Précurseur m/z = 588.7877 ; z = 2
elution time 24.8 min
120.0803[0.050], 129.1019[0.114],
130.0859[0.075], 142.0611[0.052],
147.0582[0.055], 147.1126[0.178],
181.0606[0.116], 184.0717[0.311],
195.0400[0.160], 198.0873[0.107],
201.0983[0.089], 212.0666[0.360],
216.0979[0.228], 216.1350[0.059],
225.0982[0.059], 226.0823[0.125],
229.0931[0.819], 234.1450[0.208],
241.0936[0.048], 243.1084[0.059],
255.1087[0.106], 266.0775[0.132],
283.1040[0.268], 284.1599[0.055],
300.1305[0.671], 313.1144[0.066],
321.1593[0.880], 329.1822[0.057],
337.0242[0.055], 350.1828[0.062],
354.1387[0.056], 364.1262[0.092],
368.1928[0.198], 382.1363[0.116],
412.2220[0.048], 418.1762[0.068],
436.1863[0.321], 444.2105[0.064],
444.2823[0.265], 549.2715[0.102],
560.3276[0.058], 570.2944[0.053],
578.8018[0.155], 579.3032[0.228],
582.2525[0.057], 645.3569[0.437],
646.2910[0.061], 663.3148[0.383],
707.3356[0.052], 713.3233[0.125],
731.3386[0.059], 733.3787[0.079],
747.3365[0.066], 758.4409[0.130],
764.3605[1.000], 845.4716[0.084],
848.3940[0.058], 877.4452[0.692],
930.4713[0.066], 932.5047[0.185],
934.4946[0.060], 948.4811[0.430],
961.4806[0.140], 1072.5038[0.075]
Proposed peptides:
1. NNALTNLDC[+71.0371]K [0.90]
Elemental formula: C47H81N15O18S | Precursor error: +0.3 ppm | Matched intensity: 61% | Cleavages seen: 8 of 9 | Protein: Regulator of chromosome condensation, RCC1 (Fjoh_1189, A5FKP6) | Protein positions: 1349-1358 | Organism: Flavobacterium johnsoniae | Neutral mass: 1175.561 Da | Order taken from the database: none
Identified fragments:
764.3605 y6
321.1593 y2
229.0931 b2
877.4452 y7
300.1305 b3
948.4811 y8
663.3148 y5
212.0666 b2-NH3
436.1863 y3
283.1040 b3-NH3
216.0979 internal TN
147.1126 y1
129.1019 y1-H2O
198.0873 internal TN-H2O
549.2715 y4
201.0983 a2
130.0859 y1-NH3
418.1762 y3-H2O
747.3365 y6-NH3
930.4713 y8-H2O
444.2105 internal TNLD
646.2910 y5-NH3
329.1822 internal LTN

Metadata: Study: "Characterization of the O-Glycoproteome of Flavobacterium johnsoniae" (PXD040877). The sample material stems from Flavobacterium johnsoniae UW101. Sample details: strain: UW101; extract: SDS-PAGE gel bands, trypsin digest. The proteins had been digested by trypsin. Run on Orbitrap Fusion Lumos.